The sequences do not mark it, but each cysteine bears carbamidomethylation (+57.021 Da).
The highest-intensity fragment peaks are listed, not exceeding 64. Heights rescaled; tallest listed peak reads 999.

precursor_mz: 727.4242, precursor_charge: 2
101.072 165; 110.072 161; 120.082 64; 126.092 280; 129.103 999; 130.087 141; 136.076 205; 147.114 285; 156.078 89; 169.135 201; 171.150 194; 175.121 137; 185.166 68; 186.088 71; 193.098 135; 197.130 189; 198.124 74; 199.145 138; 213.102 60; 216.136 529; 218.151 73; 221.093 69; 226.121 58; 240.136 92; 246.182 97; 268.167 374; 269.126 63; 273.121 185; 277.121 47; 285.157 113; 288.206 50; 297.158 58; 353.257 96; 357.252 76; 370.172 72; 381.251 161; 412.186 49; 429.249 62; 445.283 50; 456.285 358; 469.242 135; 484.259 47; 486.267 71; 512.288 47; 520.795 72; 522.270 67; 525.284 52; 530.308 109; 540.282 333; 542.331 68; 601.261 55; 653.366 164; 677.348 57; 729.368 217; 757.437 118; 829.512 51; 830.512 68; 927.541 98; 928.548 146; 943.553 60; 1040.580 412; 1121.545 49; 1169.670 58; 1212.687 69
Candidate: VVSKPGNANVELVK
Probability correct: 0.90
Modifications: none
Formula: C64H112N18O20
Mass error: +2.6 ppm
Intensity explained: 30%
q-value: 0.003
Species: Candida albicans
Precursor neutral mass: 1452.834 Da
Residues the ladder does not order: S3-K4, P5-L12
Explained peaks: [(147.114, "y1"), (246.182, "y2"), (1040.580, "y10"), (520.795, "y10++"), (199.145, "b2"), (129.103, "y1-H2O"), (130.087, "y1-NH3"), (268.167, "b3-H2O"), (171.150, "a2")]

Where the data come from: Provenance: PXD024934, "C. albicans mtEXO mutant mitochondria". The sample originates from Candida albicans. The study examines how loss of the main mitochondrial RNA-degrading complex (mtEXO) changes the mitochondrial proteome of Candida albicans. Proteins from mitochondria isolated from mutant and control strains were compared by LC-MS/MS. Sample details: material: isolated mitochondria; extract: FASP trypsin digest. Digestion protease: trypsin. Measured on LTQ Orbitrap Elite (HCD).